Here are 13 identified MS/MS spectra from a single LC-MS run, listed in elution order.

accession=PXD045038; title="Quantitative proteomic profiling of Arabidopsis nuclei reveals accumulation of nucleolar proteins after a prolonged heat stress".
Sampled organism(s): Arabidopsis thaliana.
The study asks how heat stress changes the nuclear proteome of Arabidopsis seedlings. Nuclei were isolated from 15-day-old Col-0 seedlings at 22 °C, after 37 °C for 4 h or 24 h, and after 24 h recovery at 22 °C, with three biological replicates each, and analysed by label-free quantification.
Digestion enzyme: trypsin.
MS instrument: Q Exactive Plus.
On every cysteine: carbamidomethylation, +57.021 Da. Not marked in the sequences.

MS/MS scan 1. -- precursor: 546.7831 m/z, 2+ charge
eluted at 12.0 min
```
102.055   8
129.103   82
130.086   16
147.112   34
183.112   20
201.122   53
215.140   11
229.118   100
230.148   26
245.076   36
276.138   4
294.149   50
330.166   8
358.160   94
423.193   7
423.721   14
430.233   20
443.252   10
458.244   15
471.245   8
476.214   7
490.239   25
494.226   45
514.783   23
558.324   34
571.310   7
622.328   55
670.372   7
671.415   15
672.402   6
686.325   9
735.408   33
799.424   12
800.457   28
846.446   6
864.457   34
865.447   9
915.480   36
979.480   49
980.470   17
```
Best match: IDEIKAEM[+15.9949]K
Confidence in the match: 99%
Elemental formula: C46H81N11O17S | Intensity explained: 91% | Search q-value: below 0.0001 | Protein: 23.6 kDa heat shock protein, mitochondrial (HSP23.6, Q96331) | Measured neutral mass: 1091.552 Da
Assigned peaks:
ion	m/z
y1 +K	147.11
y2 +M[+15.9949]	294.15
y3 +E	423.19
y4 +A	494.23
y5 +K	622.33
y6 +I	735.41
y7 +E	864.46
y8 +D	979.48
y8^2	490.24
b2 +ID	229.12
b3 +E	358.16
b4 +I	471.25
b6 +KA	670.37
b7 +E	799.42
y1-18	129.10
y1-17	130.09
y2-64	230.15
y2-18	276.14
y4-64	430.23
y4-18	476.21
y5-64	558.32
y7-64	800.46
y7-18	846.45
y7-18^2	423.72
y8-64	915.48
y8-64^2	458.24
a2	201.12
a3	330.17
a4	443.25
parent-64^2	514.78
DE internal	245.08
immonium E	102.06

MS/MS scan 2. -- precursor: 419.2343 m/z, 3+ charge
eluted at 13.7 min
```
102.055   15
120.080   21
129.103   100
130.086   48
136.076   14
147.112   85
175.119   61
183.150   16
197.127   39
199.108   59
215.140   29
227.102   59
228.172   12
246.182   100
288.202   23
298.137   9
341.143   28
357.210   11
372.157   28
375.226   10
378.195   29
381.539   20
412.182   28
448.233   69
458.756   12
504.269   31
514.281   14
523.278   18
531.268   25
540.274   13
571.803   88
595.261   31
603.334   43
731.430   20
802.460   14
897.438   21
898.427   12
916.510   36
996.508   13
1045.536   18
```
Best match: LPENAKVEEVK
Confidence in the match: 99%
Elemental formula: C55H94N14O19 | Intensity explained: 68% | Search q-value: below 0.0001 | Protein: 17.4 kDa class I heat shock protein (HSP17.4A, P19036) | Measured neutral mass: 1254.681 Da
Assigned peaks:
ion	m/z
y1 +K	147.11
y2 +V	246.18
y3 +E	375.23
y4 +E	504.27
y5 +V	603.33
y6 +K	731.43
y7 +A	802.46
y8 +N	916.51
y8^2	458.76
y9 +E	1045.54
y9^2	523.28
y10^2 +P	571.80
y10^3	381.54
y1-18	129.10
y1-17	130.09
y2-18	228.17
y3-18	357.21
y9-18^2	514.28
a2	183.15
PE-28 internal	199.11
PE internal	227.10
PEN internal	341.14
PENA internal	412.18
PENAK internal	540.27
immonium E	102.06

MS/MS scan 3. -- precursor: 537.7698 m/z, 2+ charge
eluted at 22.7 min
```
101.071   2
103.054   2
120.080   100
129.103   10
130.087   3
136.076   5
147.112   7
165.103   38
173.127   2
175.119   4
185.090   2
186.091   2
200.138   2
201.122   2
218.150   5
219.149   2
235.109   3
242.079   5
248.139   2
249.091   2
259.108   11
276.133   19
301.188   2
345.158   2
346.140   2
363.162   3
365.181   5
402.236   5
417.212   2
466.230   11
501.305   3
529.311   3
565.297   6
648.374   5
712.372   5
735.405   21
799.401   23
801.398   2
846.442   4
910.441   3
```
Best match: FQSFVTM[+15.9949]AK
Confidence in the match: 99%
Elemental formula: C49H75N11O14S | Intensity explained: 77% | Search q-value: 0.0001 | Measured neutral mass: 1073.525 Da
Assigned peaks:
ion	m/z
y1 +K	147.11
y2 +A	218.15
y3 +M[+15.9949]	365.18
y4 +T	466.23
y5 +V	565.30
y6 +F	712.37
y7 +S	799.40
b2 +FQ	276.13
b3 +S	363.16
y1-18	129.10
y1-17	130.09
y2-18	200.14
y2-17	201.12
y3-64	301.19
y4-64	402.24
y5-64	501.31
y7-64	735.41
y8-17	910.44
b2-17	259.11
b3-18	345.16
b3-17	346.14
a2	248.14
SF internal	235.11
TM[+15.9949] internal	249.09
immonium Q	101.07
immonium F	120.08

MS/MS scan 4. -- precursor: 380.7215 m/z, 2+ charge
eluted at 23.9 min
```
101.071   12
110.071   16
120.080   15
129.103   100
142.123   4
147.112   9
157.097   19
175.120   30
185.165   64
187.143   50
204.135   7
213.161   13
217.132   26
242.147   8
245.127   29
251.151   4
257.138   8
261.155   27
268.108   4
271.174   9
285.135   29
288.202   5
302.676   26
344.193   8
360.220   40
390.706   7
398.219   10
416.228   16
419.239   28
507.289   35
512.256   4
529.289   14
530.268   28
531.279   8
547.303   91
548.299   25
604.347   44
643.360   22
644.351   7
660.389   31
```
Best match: GVPFVGGK
Confidence in the match: 99%
Elemental formula: C36H57N9O9 | Intensity explained: 35% | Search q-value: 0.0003 | Measured neutral mass: 759.428 Da
Assigned peaks:
ion	m/z
y1 +K	147.11
y2 +G	204.14
y3 +G	261.16
y4 +V	360.22
y5 +F	507.29
y6 +P	604.35
y6^2	302.68
b2 +GV	157.10
a2	129.10
VPF internal	344.19
immonium F	120.08

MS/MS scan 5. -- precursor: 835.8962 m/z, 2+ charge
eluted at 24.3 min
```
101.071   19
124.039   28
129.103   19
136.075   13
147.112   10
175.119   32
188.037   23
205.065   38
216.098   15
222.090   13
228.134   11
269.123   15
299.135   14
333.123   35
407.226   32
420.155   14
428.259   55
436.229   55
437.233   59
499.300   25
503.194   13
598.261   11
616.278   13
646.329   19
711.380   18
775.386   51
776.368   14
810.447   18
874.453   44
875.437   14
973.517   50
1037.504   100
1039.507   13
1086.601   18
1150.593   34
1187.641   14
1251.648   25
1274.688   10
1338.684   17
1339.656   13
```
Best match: GM[+15.9949]QSTIYVEM[+15.9949]APGVR
Confidence in the match: 99%
Elemental formula: C70H115N19O24S2 | Intensity explained: 67% | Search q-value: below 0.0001 | Measured neutral mass: 1669.778 Da
Assigned peaks:
ion	m/z
y1 +R	175.12
y4 +PGV	428.26
y5 +A	499.30
y6 +M[+15.9949]	646.33
y7 +E	775.39
y8 +V	874.45
y9 +Y	1037.50
y10 +I	1150.59
y11 +T	1251.65
y12 +S	1338.68
b2 +GM[+15.9949]	205.07
b3 +Q	333.12
b4 +S	420.16
y7-64	711.38
y8-64	810.45
y9-64	973.52
y10-64	1086.60
y11-64	1187.64
b3-64	269.12
b5-18	503.19
b6-18	616.28
QS internal	216.10
immonium Q	101.07
immonium Y	136.08

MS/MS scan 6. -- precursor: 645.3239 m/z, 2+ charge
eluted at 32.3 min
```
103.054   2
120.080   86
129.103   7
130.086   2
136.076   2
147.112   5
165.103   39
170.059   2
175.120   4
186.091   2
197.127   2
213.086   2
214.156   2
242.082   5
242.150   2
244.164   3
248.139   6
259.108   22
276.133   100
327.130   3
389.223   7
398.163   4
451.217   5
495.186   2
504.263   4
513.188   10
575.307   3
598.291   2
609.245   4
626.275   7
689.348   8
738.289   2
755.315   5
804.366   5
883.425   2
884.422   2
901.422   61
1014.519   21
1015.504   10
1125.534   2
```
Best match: FQLPDNADLEK
Confidence in the match: 99%
Elemental formula: C57H88N14O20 | Intensity explained: 79% | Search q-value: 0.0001 | Protein: 17.7 kDa class II heat shock protein (HSP17.7, O81822) | Measured neutral mass: 1288.633 Da
Assigned peaks:
ion	m/z
y1 +K	147.11
y4 +DLE	504.26
y5 +A	575.31
y6 +N	689.35
y7 +D	804.37
y8^2 +P	451.22
y9 +L	1014.52
b2 +FQ	276.13
b3 +L	389.22
b8	901.42
y1-18	129.10
y1-17	130.09
y8-18	883.43
b2-17	259.11
b10-18	1125.53
a2	248.14
PD internal	213.09
QL-28 internal	214.16
QL internal	242.15
PDN internal	327.13
PDNADL internal	626.28
immonium F	120.08
y8-18 M+1	884.42

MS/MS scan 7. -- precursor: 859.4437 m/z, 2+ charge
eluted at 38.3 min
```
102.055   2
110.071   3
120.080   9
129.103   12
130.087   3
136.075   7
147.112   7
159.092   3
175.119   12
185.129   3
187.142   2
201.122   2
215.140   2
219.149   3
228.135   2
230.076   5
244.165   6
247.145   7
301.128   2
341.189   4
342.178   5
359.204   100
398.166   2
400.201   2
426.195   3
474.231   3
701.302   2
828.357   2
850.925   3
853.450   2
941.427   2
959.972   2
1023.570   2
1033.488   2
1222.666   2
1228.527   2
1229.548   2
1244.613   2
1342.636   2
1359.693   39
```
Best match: VFLLGENRWEDPSR
Confidence in the match: 90%
Elemental formula: C77H116N22O23 | Intensity explained: 54% | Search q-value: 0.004 | Measured neutral mass: 1716.873 Da
Assigned peaks:
ion	m/z
y1 +R	175.12
y3 +PS	359.20
y4 +D	474.23
b2 +VF	247.15
y3-17	342.18
y10-17	1228.53
b11-17	1342.64
a2	219.15
parent-17^2	850.93
immonium E	102.06
immonium F	120.08
immonium W	159.09

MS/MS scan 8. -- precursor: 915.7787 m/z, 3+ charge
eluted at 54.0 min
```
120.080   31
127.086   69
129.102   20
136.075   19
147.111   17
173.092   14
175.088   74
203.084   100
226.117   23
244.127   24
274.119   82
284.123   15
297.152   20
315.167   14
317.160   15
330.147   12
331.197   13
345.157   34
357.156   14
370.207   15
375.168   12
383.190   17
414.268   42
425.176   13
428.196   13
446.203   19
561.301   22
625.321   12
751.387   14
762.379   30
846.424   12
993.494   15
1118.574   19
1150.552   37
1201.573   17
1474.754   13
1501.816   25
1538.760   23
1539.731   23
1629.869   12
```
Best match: AMAATPADVIEHPDAYVFAVDM[+15.9949]PGIK
Confidence in the match: 90%
Elemental formula: C123H189N29O38S2 | Intensity explained: 67% | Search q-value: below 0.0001 | Protein: 17.7 kDa class II heat shock protein (HSP17.7, O81822) | Measured neutral mass: 2744.314 Da
Assigned peaks:
ion	m/z
y1 +K	147.11
y4 +PGI	414.27
y5 +M[+15.9949]	561.30
y8 +AVD	846.42
y9 +F	993.49
y14	1538.76
y21^2	1150.55
b2 +AM	203.08
b3 +A	274.12
b4 +A	345.16
b5 +T	446.20
y1-18	129.10
b5-18	428.20
a2	175.09
a4	317.16
AT internal	173.09
AAT-18 internal	226.12
AAT internal	244.13
PAD internal	284.12
MAAT internal	375.17
PADV internal	383.19
immonium F	120.08
immonium Y	136.08

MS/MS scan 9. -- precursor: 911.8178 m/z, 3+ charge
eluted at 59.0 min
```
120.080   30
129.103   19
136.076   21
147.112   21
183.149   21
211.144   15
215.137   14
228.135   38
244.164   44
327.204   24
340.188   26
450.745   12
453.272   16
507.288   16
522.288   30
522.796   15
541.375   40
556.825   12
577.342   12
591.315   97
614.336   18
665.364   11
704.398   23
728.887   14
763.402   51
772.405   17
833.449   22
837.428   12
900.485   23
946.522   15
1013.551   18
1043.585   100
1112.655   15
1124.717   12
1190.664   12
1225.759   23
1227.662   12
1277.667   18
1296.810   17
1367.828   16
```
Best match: LNVLHWHIVDTQSFPLEIPSYPK
Confidence in the match: 99%
Elemental formula: C130H193N31O34 | Intensity explained: 85% | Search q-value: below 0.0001 | Measured neutral mass: 2732.432 Da
Assigned peaks:
ion	m/z
y1 +K	147.11
y2 +P	244.16
y5 +PSY	591.32
y6 +I	704.40
y7 +E	833.45
y8 +L	946.52
y9 +P	1043.59
y9^2	522.29
y10 +F	1190.66
y11 +S	1277.67
b2 +LN	228.14
b3 +V	327.20
b5 +LH	577.34
b7 +WH	900.49
b7^2	450.75
b8 +I	1013.55
b8^2	507.29
b9 +V	1112.66
b9^2	556.83
b10 +D	1227.66
b10^2	614.34
b12^2 +TQ	728.89
b13^2 +S	772.41
y1-18	129.10
b13-18^2	763.40
b14-17^2	837.43
PL-28 internal	183.15
PL internal	211.14
PLE internal	340.19
PLEI internal	453.27
immonium F	120.08
immonium Y	136.08

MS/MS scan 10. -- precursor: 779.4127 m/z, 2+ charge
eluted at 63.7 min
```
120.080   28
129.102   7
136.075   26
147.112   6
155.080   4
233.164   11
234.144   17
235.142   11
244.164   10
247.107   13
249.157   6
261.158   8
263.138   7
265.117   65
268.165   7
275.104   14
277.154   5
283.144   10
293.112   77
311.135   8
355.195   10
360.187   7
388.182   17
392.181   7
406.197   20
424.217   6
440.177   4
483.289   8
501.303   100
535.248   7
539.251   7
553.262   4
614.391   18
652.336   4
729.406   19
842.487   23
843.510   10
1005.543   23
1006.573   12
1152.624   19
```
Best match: EYIFYLDIPGISK
Confidence in the match: 99%
Elemental formula: C76H112N14O21 | Intensity explained: 88% | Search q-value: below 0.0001 | Measured neutral mass: 1556.811 Da
Assigned peaks:
ion	m/z
y1 +K	147.11
y2 +S	234.14
y5 +PGI	501.30
y6 +I	614.39
y7 +D	729.41
y8 +L	842.49
y9 +Y	1005.54
y10 +F	1152.62
b2 +EY	293.11
b3 +I	406.20
b4 +F	553.26
y1-18	129.10
y5-18	483.29
b2-18	275.10
b3-18	388.18
b4-18	535.25
a2	265.12
PG internal	155.08
IF-28 internal	233.16
YI-28 internal	249.16
IF internal	261.16
IPG internal	268.17
YI internal	277.15
FY-28 internal	283.14
FY internal	311.14
PGIS internal	355.20
YLD internal	392.18
FYLD internal	539.25
immonium F	120.08
immonium Y	136.08

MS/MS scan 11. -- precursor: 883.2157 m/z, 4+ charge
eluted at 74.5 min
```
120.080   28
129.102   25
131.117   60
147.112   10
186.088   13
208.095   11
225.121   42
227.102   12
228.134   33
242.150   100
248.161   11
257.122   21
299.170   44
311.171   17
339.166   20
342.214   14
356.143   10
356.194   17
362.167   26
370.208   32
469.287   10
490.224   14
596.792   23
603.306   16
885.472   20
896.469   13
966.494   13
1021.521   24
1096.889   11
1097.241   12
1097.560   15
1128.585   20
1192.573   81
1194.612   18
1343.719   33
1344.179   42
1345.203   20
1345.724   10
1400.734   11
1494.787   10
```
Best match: IQGAVFDLPEEIAKELLEKDVPEGNSLSM[+15.9949]ITK
Confidence in the match: 90%
Elemental formula: C156H257N37O53S | Intensity explained: 63% | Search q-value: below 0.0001 | Measured neutral mass: 3528.834 Da
Assigned peaks:
ion	m/z
y1 +K	147.11
y2 +T	248.16
y9	966.49
y11 +PE	1192.57
y11^2	596.79
y24^2	1343.72
y30^3	1096.89
b2 +IQ	242.15
b3 +G	299.17
b4 +A	370.21
b31^3	1128.59
y1-18	129.10
b2-17	225.12
b14-17	1494.79
a4	342.21
QG internal	186.09
PE internal	227.10
GAV internal	228.13
QGA internal	257.12
PEE internal	356.14
QGAV internal	356.19
immonium F	120.08

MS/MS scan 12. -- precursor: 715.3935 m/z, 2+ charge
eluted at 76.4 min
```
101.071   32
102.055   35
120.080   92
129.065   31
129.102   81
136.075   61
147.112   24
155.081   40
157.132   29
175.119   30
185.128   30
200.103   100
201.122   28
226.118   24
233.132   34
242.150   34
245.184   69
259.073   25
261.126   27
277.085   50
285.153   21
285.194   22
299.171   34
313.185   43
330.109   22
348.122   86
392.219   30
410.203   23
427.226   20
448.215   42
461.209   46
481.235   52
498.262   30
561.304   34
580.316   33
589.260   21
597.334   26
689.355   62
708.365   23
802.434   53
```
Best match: GAALNAVQIAEM[+15.9949]LL
Confidence in the match: 99%
Elemental formula: C62H108N16O20S | Intensity explained: 42% | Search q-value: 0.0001 | Measured neutral mass: 1428.772 Da
Assigned peaks:
ion	m/z
y2 +LL	245.18
y3 +M[+15.9949]	392.22
b2 +GA	129.07
b3 +A	200.10
b4 +L	313.19
b5 +N	427.23
b6 +A	498.26
b7 +V	597.33
b5-17	410.20
b6-17	481.24
b8-17	708.37
a2	101.07
NAV internal	285.15
ALN internal	299.17
AEM[+15.9949]-18 internal	330.11
AEM[+15.9949] internal	348.12
immonium E	102.06

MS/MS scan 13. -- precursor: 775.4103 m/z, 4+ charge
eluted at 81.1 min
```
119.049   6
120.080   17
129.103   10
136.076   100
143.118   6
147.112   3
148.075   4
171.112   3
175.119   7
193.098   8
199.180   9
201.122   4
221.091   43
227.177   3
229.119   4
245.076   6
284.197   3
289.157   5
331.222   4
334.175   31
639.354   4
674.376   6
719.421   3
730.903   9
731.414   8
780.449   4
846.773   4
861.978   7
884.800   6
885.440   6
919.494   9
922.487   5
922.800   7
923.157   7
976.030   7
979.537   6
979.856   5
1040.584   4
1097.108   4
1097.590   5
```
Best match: YGLLDESQNKLDYVLALTVENFLERR
Confidence in the match: 90%
Elemental formula: C139H220N36O44 | Intensity explained: 78% | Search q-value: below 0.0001 | Measured neutral mass: 3097.612 Da
Assigned peaks:
ion	m/z
y1 +R	175.12
y2 +R	331.22
y11^2	674.38
y12^2 +L	730.90
y13^2 +V	780.45
y14^2 +Y	861.98
y15^2 +D	919.49
y16^2 +L	976.03
y18^2 +NK	1097.11
y22^3	884.80
y23^3 +L	922.49
b2 +YG	221.09
b3 +L	334.18
a2	193.10
GL-28 internal	143.12
GL internal	171.11
LL-28 internal	199.18
TV internal	201.12
LL internal	227.18
LD internal	229.12
DE internal	245.08
GLL internal	284.20
immonium F	120.08
immonium Y	136.08